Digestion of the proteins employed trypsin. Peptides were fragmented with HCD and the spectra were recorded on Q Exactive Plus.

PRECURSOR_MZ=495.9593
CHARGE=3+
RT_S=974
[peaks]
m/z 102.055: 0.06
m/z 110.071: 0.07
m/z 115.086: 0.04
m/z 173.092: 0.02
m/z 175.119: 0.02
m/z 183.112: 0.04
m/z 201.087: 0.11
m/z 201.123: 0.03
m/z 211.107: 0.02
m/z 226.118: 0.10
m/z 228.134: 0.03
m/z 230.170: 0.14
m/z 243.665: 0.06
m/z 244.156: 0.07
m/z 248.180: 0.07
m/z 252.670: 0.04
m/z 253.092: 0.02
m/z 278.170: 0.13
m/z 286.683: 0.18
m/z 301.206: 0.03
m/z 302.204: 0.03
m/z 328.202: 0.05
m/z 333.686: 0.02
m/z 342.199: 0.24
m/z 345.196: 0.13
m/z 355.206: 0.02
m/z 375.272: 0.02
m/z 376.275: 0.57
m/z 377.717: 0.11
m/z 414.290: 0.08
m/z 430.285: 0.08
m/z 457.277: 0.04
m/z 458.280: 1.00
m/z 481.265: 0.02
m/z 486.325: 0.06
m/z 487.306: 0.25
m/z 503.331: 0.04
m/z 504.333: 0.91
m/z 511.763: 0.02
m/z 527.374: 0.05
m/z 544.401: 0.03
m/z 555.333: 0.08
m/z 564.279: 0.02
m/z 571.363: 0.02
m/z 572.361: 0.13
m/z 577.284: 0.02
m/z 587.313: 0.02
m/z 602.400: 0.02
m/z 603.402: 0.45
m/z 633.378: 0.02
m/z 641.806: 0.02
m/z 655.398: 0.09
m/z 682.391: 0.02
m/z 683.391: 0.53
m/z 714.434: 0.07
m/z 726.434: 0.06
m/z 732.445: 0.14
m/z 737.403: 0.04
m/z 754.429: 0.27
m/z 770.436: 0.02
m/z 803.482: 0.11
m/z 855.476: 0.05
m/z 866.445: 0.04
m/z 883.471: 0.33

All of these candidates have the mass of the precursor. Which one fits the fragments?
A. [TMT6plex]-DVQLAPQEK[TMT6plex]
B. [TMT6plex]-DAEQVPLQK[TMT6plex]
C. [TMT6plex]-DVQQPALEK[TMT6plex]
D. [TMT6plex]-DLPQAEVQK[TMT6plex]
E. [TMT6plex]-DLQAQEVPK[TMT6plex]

D

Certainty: 99%
Matched peaks:
102.055 → immonium E
173.092 → internal AE-CO
201.087 → internal AE
226.118 → internal PQ
228.134 → internal VQ
230.170 → tag ion
244.156 → y2-NH3(2+)
252.670 → y2(2+)
302.204 → y3(2+)
345.196 → b1
376.275 → y1
430.285 → a2
458.280 → b2
486.325 → y2-H2O
487.306 → y2-NH3
504.333 → y2
555.333 → b3
603.402 → y3
655.398 → a4
683.391 → b4
714.434 → y4-H2O
726.434 → a5
732.445 → y4
737.403 → b5-NH3
754.429 → b5
803.482 → y5
855.476 → a6
866.445 → b6-NH3
883.471 → b6